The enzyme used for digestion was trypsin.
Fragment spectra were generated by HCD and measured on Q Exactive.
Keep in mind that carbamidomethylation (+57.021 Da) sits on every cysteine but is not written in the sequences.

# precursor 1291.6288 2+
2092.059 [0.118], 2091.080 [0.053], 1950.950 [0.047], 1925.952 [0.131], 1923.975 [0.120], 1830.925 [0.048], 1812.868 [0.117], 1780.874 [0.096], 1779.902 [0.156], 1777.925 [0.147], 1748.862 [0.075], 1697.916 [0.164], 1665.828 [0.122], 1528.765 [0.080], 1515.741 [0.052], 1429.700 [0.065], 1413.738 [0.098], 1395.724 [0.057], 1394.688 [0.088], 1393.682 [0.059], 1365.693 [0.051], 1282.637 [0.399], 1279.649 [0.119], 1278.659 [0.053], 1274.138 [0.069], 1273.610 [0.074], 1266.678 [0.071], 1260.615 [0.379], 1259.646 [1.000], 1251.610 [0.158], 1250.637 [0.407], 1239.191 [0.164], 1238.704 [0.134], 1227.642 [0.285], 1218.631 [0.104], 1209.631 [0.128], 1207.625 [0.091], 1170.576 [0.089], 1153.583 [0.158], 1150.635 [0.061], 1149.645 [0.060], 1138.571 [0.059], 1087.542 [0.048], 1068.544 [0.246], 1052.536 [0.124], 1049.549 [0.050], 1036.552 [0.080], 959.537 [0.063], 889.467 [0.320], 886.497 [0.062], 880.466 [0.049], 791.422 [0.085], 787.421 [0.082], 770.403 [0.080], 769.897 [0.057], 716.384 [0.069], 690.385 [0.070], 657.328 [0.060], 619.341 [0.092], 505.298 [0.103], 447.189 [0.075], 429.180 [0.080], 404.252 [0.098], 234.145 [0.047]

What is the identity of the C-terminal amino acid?
Lysine (K).

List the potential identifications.
ELGM[Oxidation]PIIM[Oxidation]HDFITGGFTANTGLSK
Confidence in the match: 0.90
Lower-ranked matches: -

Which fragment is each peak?
234.145 y2
404.252 y4
505.298 y5
619.341 y6
690.385 y7
791.422 y8
1052.536 y11
1153.583 y12
1266.678 y13
1413.738 y14
1528.765 y15
1665.828 y16
1812.868 y17
1925.952 y18
1068.544 y20²⁺
1170.576 y22²⁺
447.189 b4
657.328 b6
770.403 b7
1429.700 b12
1395.724 y14-H2O
1748.862 y17-CH4SO
1036.552 y20-CH4SO²⁺
1138.571 y22-CH4SO²⁺
429.180 b4-H2O
1365.693 b12-CH4SO
1282.637 parent-H2O²⁺

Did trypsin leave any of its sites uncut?
Missed cleavages: none.

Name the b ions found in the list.
b4, b6, b7 and b12.